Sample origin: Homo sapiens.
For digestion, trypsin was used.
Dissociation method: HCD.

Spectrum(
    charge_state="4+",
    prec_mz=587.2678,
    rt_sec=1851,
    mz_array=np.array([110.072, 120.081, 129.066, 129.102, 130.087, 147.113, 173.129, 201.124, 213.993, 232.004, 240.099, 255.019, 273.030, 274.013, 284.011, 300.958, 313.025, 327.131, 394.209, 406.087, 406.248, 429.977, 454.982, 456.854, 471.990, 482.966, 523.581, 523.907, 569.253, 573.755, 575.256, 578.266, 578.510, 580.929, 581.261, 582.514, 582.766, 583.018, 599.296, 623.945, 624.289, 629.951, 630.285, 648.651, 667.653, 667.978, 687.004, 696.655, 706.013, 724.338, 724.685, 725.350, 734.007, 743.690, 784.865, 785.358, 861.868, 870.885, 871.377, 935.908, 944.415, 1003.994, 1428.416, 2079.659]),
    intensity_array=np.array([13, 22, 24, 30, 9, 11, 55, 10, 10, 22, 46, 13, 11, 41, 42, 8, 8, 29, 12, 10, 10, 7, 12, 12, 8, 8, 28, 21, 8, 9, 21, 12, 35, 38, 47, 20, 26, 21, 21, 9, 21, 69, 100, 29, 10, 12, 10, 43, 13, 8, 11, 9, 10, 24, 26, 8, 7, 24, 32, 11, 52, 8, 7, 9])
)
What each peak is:
147.11,y1+
406.25,y3+
784.87,y12++
523.58,y12+++
870.89,y14++
580.93,y14+++
944.42,y15++
629.95,y15+++
667.65,y16+++
696.66,y17+++
129.10,y1-H2O+
130.09,y1-NH3+
861.87,y14-H2O++
935.91,y15-NH3++
240.10,b2-H2O+
327.13,b3-H2O+
582.51,prec-H2O++++
582.77,prec-NH3++++
110.07,immonium H
120.08,immonium F
581.26,y14+++ M+1
583.02,prec-NH3++++ M+1
630.29,y15+++ M+1
Shortlist:
#1 EQSIFGDHRDEEEETHMKK isolated at M+1 (90%)
Formula: C97H149N29O37S | Calculated monoisotopic mass: 2344.0390 Da | Explained intensity: 51% | Backbone bonds with an ion: 7 of 18 | Organism: Homo sapiens | Neutral mass: 2345.042 Da (M+1 peak) | Residues whose order the peaks leave open: E1-Q2, G6-D7, H8-H16, M17-K18